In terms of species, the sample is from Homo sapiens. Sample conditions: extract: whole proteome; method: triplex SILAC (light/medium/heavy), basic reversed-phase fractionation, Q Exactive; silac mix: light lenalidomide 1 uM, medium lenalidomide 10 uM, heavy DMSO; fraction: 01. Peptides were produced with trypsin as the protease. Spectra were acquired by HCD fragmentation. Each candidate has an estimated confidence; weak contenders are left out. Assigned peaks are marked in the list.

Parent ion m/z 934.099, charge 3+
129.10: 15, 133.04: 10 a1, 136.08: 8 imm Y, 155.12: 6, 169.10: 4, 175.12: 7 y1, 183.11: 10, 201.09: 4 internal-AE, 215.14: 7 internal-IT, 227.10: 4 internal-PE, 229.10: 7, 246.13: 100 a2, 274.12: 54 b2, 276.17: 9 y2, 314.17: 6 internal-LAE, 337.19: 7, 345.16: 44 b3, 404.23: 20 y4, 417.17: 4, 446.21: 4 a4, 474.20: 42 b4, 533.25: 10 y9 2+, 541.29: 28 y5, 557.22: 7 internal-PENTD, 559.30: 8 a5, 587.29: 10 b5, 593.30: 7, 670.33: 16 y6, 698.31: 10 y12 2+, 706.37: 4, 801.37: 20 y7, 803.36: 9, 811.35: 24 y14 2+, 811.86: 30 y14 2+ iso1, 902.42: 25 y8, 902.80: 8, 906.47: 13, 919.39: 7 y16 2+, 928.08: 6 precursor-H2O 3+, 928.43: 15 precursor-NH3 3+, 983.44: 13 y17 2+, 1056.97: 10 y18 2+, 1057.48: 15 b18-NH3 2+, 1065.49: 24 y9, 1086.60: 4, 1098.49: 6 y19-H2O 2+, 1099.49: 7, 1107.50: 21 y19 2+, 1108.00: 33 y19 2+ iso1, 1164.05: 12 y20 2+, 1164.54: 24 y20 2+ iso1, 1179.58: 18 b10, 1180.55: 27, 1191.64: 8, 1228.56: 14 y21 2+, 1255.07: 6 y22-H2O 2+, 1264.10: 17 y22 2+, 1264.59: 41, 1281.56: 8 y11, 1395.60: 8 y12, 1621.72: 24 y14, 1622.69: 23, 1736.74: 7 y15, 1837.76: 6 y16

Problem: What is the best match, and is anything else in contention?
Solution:
#1 C(cam)LAEITFKTDPENTDYTMEHGATR (confidence 99%)